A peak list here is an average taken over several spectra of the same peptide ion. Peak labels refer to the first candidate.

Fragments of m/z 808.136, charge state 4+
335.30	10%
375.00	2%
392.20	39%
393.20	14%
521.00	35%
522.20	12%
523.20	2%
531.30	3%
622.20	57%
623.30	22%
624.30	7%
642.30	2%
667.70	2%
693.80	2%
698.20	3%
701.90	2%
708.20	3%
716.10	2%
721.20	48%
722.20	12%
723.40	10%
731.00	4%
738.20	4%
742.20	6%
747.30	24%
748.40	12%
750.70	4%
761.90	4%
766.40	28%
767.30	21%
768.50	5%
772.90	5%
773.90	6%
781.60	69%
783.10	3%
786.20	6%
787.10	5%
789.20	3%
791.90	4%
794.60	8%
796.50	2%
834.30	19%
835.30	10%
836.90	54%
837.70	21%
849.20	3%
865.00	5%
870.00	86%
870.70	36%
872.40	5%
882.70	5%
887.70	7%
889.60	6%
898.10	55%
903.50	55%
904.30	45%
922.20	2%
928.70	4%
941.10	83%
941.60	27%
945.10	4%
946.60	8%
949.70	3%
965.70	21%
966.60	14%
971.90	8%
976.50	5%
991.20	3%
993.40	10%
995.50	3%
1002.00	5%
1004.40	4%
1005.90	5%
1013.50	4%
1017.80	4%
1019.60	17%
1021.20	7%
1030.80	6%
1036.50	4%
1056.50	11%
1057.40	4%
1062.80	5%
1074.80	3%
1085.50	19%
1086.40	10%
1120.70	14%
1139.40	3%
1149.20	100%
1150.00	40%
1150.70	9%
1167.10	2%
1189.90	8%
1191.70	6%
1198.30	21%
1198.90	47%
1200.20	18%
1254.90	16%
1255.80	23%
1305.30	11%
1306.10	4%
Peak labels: y3 392.20, y4 521.00, y5 622.20, y6 721.20, y7 834.30, y15++ 731.00, b14++ 836.90, b19++ 1056.50, b21++ 1120.70, b22++ 1149.20, b23++ 1198.90, b24++ 1254.90, y3 13C 393.20, y5 13C 623.30, y6 13C 722.20, y7 13C 835.30
Plausible peptides:
  AGVPVQDM[Oxidation]EMWQFHPTGIAGAGVLVTEGC[Carbamidomethyl]R, probability 60%
  AGVPVQDMEM[Oxidation]WQFHPTGIAGAGVLVTEGC[Carbamidomethyl]R, probability 35%
Protein: Succinate dehydrogenase flavoprotein subunit (sdhA, P0AC41)

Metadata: Sampled organism(s): Escherichia coli. Fragmented by CID. MS2 resolution: low (0.5 m/z tolerance).